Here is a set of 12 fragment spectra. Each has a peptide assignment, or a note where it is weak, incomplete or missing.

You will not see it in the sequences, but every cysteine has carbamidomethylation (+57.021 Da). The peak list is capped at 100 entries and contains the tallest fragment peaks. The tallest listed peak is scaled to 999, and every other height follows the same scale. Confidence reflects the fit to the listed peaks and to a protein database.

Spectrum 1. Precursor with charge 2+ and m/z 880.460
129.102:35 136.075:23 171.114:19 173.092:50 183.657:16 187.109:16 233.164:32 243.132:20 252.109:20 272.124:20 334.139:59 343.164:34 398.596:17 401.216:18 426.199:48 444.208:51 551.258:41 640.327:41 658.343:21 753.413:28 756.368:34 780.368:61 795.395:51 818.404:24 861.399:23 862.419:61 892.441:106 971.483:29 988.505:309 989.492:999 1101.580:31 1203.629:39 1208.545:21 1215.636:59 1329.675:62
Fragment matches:
* 795.395 = y7
* 892.441 = y8
* 989.492 = y9
* 1203.629 = y11
* 173.092 = b2
* 444.208 = b5
* 658.343 = b7
* 129.102 = y1-18
* 971.483 = y9-18
* 426.199 = b5-18
* 640.327 = b7-18
* 753.413 = b8-18
* 171.114 = internal AV
* 272.124 = internal VGD
* 343.164 = internal AVGD
* 136.075 = Y immonium
Best hit: TAVGDITLPPPYATESK
Certainty: 90%
Runners-up: none in contention
Theoretical neutral mass: 1758.9040 Da | Matched intensity: 63% | Bonds covered: 7 of 16 | Measured neutral mass: 1758.905 Da

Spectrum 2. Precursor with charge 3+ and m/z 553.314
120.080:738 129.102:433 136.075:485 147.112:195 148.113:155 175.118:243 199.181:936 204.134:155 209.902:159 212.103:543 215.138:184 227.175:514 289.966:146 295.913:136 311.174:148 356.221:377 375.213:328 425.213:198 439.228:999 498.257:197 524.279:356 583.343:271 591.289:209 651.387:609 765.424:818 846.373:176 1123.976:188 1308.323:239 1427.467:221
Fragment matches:
* 175.118 = y1
* 439.228 = y3
* 651.387 = y5
* 765.424 = y6
* 227.175 = b2
* 356.221 = b3
* 583.343 = b5
* 199.181 = a2
* 212.103 = internal NP
* 425.213 = internal NPNV
* 524.279 = internal PNVNV
* 136.075 = Y immonium
Best hit: ILELNPNVNVIYTR
Certainty: 99%
Runners-up: none in contention
Theoretical neutral mass: 1656.9199 Da | Matched intensity: 61% | Bonds covered: 7 of 13 | Measured neutral mass: 1656.920 Da

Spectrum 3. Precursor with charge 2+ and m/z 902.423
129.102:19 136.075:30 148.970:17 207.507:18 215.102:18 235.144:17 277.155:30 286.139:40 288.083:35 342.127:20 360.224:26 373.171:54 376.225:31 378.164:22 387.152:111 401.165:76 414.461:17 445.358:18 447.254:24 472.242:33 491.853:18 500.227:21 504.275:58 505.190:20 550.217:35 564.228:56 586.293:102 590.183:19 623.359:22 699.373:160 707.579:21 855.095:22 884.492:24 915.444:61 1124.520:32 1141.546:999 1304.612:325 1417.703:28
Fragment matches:
* 586.293 = y5
* 699.373 = y6
* 915.444 = y8
* 1141.546 = y10
* 1304.612 = y11
* 1417.703 = y12
* 215.102 = b2
* 387.152 = b4
* 500.227 = b5
* 1124.520 = y10-17
* 472.242 = a5
* 277.155 = internal IY
* 286.139 = internal GDI
* 288.083 = internal DGD
* 401.165 = internal DGDI
* 136.075 = Y immonium
Best hit: VDGDIYPETDLPENAR
Certainty: 90%
Runners-up: none in contention
Theoretical neutral mass: 1802.8323 Da | Matched intensity: 78% | Bonds covered: 7 of 15 | Measured neutral mass: 1802.831 Da

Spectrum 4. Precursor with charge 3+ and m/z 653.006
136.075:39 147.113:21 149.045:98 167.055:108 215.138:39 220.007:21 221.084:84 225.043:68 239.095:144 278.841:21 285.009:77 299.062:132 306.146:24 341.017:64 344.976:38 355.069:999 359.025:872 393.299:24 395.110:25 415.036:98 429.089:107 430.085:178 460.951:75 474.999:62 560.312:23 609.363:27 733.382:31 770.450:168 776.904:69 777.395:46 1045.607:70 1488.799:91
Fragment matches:
* 560.312 = y5
* 770.450 = y7
* 1045.607 = y9
* 733.382 = y12^2+
* 776.904 = y13^2+
* 306.146 = b3
* 1488.799 = y13-64
Best hit: FGTVSCM(ox)IFKPLVQTGR
Certainty: 90%
Runners-up: none in contention
Theoretical neutral mass: 1955.9961 Da | Matched intensity: 12% | Bonds covered: 6 of 16 | Measured neutral mass: 1955.996 Da

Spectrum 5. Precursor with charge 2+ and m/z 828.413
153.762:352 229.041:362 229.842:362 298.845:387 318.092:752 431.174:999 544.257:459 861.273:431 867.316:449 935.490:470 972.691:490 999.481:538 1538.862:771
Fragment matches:
* 999.481 = y9
* 431.174 = b4
* 544.257 = b5
* 935.490 = y9-64
* 318.092 = internal SDD
Best hit: ISDDIIGTEYAAM(ox)LK
Certainty: 60%
Runners-up: none in contention
Measured neutral mass: 1654.811 Da

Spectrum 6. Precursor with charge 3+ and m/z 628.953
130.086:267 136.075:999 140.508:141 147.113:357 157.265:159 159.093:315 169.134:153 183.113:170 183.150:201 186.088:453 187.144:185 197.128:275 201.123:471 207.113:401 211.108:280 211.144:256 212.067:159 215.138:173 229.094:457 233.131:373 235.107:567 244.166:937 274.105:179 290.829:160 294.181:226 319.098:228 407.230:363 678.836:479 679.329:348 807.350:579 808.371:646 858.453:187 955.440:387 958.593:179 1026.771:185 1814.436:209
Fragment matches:
* 147.113 = y1
* 244.166 = y2
* 407.230 = y3
* 955.440 = y7
* 229.094 = b2
* 130.086 = y1-17
* 212.067 = b2-17
* 274.105 = internal SEG
* 136.075 = Y immonium
* 159.093 = W immonium
Best hit: NNSEGVELSM(ox)SQWYPK
Certainty: 90%
Runners-up: none in contention
Theoretical neutral mass: 1883.8360 Da | Matched intensity: 37% | Bonds covered: 5 of 15 | Measured neutral mass: 1883.837 Da

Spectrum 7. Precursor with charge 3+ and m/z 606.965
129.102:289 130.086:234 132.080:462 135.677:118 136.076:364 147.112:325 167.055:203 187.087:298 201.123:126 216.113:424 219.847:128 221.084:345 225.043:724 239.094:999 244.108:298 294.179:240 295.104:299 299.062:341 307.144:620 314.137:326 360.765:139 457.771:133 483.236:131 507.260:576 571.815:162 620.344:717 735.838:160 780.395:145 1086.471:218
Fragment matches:
* 147.112 = y1
* 307.144 = y2
* 507.260 = y4
* 620.344 = y5
* 244.108 = b2
* 1086.471 = b9
* 129.102 = y1-18
* 130.086 = y1-17
* 216.113 = a2
Best hit: GWNQDNKNEIISLCK
Certainty: 90%
Runners-up: none in contention
Theoretical neutral mass: 1817.8730 Da | Matched intensity: 39% | Bonds covered: 6 of 14 | Measured neutral mass: 1817.873 Da

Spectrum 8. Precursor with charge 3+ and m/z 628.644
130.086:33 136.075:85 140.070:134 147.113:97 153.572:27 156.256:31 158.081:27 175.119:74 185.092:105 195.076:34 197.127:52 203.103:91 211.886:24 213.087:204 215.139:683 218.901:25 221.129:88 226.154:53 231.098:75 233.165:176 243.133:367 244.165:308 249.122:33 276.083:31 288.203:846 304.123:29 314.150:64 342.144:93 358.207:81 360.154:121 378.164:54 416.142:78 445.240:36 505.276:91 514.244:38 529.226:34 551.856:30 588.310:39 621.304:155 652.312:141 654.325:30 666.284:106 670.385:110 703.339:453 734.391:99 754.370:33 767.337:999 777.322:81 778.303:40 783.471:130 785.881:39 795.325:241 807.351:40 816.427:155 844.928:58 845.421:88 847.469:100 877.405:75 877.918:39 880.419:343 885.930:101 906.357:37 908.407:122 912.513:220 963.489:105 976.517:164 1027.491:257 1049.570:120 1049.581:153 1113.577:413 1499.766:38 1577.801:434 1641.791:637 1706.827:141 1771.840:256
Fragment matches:
* 175.119 = y1
* 288.203 = y2
* 621.304 = y5
* 734.391 = y6
* 847.469 = y7
* 976.517 = y8
* 1113.577 = y9
* 785.881 = y13^2+
* 1641.791 = y14
* 885.930 = y15^2+
* 243.133 = b2
* 908.407 = b8
* 670.385 = y6-64
* 783.471 = y7-64
* 912.513 = y8-64
* 1049.570 = y9-64
* 1577.801 = y14-64
* 1706.827 = y15-64
* 877.405 = y15-17^2+
* 215.139 = a2
* 880.419 = a8
* 416.142 = internal ADDN
Best hit: IEADDNLHEIIAM(ox)DLR
Certainty: 99%
Runners-up: none in contention
Theoretical neutral mass: 1882.9095 Da | Matched intensity: 48% | Bonds covered: 10 of 15 | Measured neutral mass: 1882.910 Da

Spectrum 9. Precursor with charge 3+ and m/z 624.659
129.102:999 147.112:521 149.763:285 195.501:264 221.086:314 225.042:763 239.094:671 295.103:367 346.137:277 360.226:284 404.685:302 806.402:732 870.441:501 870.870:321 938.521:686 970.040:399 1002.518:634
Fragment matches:
* 147.112 = y1
* 360.226 = y3
* 806.402 = y7
* 1002.518 = y9
* 870.441 = b8
* 129.102 = y1-18
* 938.521 = y9-64
Best hit: TNNANNKLPVAEM(ox)VVNK
Certainty: 90%
Runners-up: none in contention
Theoretical neutral mass: 1870.9571 Da | Matched intensity: 52% | Bonds covered: 4 of 16 | Measured neutral mass: 1870.955 Da

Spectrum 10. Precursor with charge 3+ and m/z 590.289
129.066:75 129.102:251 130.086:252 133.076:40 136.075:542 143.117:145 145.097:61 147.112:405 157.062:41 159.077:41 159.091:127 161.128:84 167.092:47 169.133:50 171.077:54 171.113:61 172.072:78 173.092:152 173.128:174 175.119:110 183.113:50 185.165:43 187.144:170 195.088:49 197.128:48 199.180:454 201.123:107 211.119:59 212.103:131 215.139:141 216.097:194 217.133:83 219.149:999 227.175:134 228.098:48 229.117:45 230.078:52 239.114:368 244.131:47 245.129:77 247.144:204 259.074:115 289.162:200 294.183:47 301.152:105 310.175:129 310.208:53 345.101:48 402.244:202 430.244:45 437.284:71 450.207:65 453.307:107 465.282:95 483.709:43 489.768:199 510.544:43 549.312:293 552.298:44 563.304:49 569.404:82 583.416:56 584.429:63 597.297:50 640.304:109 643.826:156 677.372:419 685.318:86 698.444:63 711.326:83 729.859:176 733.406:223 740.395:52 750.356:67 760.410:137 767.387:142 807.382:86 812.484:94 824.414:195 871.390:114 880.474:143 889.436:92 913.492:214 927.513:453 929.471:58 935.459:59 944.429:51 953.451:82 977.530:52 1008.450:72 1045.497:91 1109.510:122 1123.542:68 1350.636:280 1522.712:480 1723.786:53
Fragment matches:
* 175.119 = y1
* 289.162 = y2
* 402.244 = y3
* 549.312 = y4
* 677.372 = y5
* 824.414 = y6
* 953.451 = y7
* 1123.542 = y9
* 216.097 = b2
* 760.410 = y6-64
* 807.382 = y6-17
* 685.318 = b7-18
Best hit: TNTTEVGLEM(ox)QFLNR
Certainty: 90%
Runners-up: none in contention
Theoretical neutral mass: 1767.8461 Da | Matched intensity: 16% | Bonds covered: 9 of 14 | Measured neutral mass: 1767.845 Da

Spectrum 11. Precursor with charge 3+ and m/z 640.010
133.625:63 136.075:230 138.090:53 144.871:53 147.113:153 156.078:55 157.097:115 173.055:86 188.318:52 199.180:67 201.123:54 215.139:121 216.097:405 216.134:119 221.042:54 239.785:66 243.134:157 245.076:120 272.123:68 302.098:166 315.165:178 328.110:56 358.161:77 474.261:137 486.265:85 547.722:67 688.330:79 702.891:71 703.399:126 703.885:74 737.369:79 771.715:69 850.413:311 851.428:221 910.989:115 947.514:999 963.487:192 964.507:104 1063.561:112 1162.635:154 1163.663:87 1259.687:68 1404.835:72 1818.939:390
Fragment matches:
* 147.113 = y1
* 737.369 = y6
* 947.514 = y8
* 474.261 = y8^2+
* 1162.635 = y10
* 702.891 = y12^2+
* 1818.939 = y16
* 157.097 = b2
* 272.123 = b3
* 486.265 = b9^2+
* 302.098 = internal GDE
* 358.161 = internal DEI
* 688.330 = internal PLTDNF
Best hit: VGDEIEISKPLTDNFIK
Certainty: 99%
Runners-up: none in contention
Theoretical neutral mass: 1917.0095 Da | Matched intensity: 42% | Bonds covered: 8 of 16 | Measured neutral mass: 1917.008 Da

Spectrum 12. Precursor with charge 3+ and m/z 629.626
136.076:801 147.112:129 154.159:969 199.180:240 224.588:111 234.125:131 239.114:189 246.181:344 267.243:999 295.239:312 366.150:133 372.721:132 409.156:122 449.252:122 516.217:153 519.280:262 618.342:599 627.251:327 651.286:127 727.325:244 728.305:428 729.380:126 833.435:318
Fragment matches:
* 147.112 = y1
* 246.181 = y2
* 519.280 = y5
* 618.342 = y6
* 833.435 = y8
* 409.156 = b3
* 627.251 = b5
* 729.380 = y7-17
* 234.125 = a2
* 366.150 = internal M(ox)FA
* 136.076 = Y immonium
Best hit: NFM(ox)FAYTYSQVTGDVK
Certainty: 90%
Runners-up: none in contention
Theoretical neutral mass: 1885.8557 Da | Matched intensity: 45% | Bonds covered: 7 of 15 | Measured neutral mass: 1885.856 Da

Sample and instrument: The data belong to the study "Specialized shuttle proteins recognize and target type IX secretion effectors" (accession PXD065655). The sample was prepared from Flavobacterium johnsoniae. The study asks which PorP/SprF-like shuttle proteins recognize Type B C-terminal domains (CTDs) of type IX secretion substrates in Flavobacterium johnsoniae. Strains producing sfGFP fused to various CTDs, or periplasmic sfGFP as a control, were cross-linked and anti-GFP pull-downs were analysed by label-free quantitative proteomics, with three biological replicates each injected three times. Protease used: trypsin. Tandem mass spectra were obtained on Q Exactive Plus. Fragment m/z values are singly charged equivalents where a charge could be assigned, and as recorded otherwise.